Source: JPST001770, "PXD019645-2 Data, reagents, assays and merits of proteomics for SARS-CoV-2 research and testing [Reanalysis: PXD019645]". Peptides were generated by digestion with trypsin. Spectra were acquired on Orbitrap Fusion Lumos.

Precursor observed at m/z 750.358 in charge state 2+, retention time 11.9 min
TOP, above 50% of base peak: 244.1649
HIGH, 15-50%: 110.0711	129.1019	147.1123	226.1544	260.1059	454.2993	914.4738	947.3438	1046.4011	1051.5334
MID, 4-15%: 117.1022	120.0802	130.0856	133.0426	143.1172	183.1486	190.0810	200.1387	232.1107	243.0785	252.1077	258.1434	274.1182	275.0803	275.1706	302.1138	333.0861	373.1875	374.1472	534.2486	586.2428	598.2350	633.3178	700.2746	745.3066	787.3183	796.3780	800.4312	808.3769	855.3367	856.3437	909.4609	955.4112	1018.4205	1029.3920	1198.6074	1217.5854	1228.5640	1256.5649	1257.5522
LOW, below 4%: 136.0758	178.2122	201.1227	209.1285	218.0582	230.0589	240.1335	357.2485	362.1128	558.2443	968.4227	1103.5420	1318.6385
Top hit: DWFHNSC(+57.02)VPLPK - 0.99
Molecular formula: C69H98N18O18S
Calculated mass: 1498.7027 Da
Residues whose order the peaks leave open: D1-W2
Peak assignments: 147.1123 is y1+, 244.1649 is y2+, 357.2485 is y3+, 454.2993 is y4+, 800.4312 is y7+, 914.4738 is y8+, 1051.5334 is y9+, 1198.6074 is y10+, 302.1138 is b2+, 586.2428 is b4+, 700.2746 is b5+, 787.3183 is b6+, 947.3438 is b7+, 1046.4011 is b8+, 1256.5649 is b10+, 129.1019 is y1-H2O+, 130.0856 is y1-NH3+, 226.1544 is y2-H2O+, 1029.3920 is b8-NH3+, 274.1182 is a2+, 558.2443 is a4+, 1018.4205 is a8+, 232.1107 is internal C(+57.02)V-CO, 252.1077 is internal HN, 260.1059 is internal C(+57.02)V, 362.1128 is internal NSC(+57.02), 110.0711 is H immonium, 120.0802 is F immonium, 133.0426 is C(cam) immonium